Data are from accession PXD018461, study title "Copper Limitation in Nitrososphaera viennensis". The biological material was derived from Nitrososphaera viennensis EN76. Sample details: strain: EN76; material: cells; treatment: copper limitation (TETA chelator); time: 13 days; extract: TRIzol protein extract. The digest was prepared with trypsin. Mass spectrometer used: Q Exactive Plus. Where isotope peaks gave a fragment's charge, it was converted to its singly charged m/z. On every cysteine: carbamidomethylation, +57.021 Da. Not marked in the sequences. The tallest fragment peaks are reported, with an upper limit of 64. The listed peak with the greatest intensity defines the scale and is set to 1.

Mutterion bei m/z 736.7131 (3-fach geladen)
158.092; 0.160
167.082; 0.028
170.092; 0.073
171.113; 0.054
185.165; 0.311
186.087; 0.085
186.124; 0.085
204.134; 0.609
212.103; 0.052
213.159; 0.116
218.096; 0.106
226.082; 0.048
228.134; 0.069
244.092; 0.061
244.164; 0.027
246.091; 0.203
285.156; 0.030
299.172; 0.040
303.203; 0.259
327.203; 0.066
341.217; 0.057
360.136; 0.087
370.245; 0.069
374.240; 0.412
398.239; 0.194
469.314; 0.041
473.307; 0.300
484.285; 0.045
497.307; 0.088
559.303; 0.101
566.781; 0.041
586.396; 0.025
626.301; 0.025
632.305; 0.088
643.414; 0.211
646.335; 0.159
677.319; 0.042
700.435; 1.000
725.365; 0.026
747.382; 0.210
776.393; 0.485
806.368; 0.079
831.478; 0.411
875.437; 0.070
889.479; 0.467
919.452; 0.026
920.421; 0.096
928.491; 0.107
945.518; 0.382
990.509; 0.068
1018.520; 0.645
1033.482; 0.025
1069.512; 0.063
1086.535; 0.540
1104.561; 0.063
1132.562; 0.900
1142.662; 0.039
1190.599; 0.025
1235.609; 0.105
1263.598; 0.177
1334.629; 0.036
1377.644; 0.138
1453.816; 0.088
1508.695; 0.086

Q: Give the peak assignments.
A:
mz,ion
171.113,int(GI)
185.165,a2
186.124,y2-H2O
204.134,y2
213.159,b2
218.096,int(NM-CO)
226.082,int(EN-H2O)
228.134,int(GGI)
244.092,int(EN)
246.091,int(NM)
303.203,y3
327.203,int(GGIV)
341.217,int(GIVA)
360.136,int(NMN)
374.240,y4
473.307,y5
484.285,b4
566.781,b9^2
586.396,y6
632.305,b10^2
643.414,y7
700.435,y8
776.393,b6
831.478,y9
889.479,b7
928.491,y10-NH3
945.518,y10
1018.520,b8
1104.561,prec^2
1132.562,b9
1190.599,y12
1235.609,a10
1263.598,b10
1377.644,b11
1508.695,b12

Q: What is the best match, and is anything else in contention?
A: VIDRYELENMNMGGIVAVGK
P(correct): 99%

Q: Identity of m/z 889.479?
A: Ion: b7. m/z: 889.479. Corresponds to the first 7 residues (VIDRYEL), charge 1+.

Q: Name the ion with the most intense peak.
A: The signal at m/z 700.435 is annotated y8: the last 8 residues (GGIVAVGK), charge 1+.